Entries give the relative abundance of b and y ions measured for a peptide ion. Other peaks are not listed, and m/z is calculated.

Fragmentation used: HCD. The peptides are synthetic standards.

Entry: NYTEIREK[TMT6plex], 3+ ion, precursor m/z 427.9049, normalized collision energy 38
<pre>
387.755; 100% y4(2+)
502.801; 94% y6(2+)
452.277; 62% y5(2+)
376.276; 26% y1
331.213; 25% y3(2+)
584.332; 21% y7(2+)
505.318; 19% y2
253.163; 4% y2(2+)
</pre>

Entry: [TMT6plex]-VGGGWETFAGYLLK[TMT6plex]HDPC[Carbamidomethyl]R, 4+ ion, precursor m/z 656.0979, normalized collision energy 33
<pre>
744.403; 100% y10(2+)
779.922; 89% y11(2+)
432.202; 82% y3
686.382; 51% b5
815.425; 44% b6
853.456; 41% y12(2+)
500.303; 33% b4
916.473; 32% b7
903.980; 25% y13(2+)
715.892; 19% y9(2+)
634.361; 18% y8(2+)
816.424; 17% b18(3+)
577.819; 16% y7(2+)
569.306; 13% y12(3+)
521.277; 11% y6(2+)
684.288; 11% y5
520.284; 10% y11(3+)
175.119; 5% y1
477.597; 5% y9(3+)
496.605; 5% y10(3+)
547.229; 5% y4
602.989; 5% y13(3+)
968.501; 5% y14(2+)
443.282; 4% b3
730.730; 4% b16(3+)
1063.541; 4% b8
386.260; 3% b2
1191.600; 3% b10
329.239; 2% b1
342.648; 2% y5(2+)
646.003; 2% y14(3+)
</pre>

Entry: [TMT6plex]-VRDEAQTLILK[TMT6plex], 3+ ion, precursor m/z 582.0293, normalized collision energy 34
<pre>
489.360; 100% y2
571.822; 88% b8(2+)
515.280; 62% b7(2+)
376.276; 56% y1
602.444; 56% y3
464.756; 38% b6(2+)
628.364; 38% b9(2+)
300.687; 25% b3(2+)
365.208; 19% b4(2+)
715.528; 19% y4
400.727; 6% b5(2+)
684.906; 6% b10(2+)
816.576; 6% y5
</pre>

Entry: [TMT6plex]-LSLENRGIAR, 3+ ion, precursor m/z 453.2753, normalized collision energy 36
<pre>
343.706; 100% y6(2+)
430.286; 55% b2
175.119; 48% y1
416.262; 48% y4
672.413; 41% b4
543.370; 39% b3
508.286; 21% y9(2+)
556.835; 21% b8(2+)
592.353; 21% b9(2+)
343.254; 17% b1
500.293; 17% b7(2+)
246.156; 15% y2
471.782; 10% b6(2+)
359.240; 7% y3
786.456; 6% b5
464.770; 4% y8(2+)
286.685; 3% y5(2+)
408.228; 2% y7(2+)
928.532; 2% y8
1015.564; 2% y9
686.406; 1% y6
</pre>

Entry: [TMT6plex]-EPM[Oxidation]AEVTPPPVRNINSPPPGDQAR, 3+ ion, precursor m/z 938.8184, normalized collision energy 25
<pre>
359.213; 100% b1
374.215; 100% y3
1221.120; 100% b21(2+)
1228.621; 100% y23(2+)
</pre>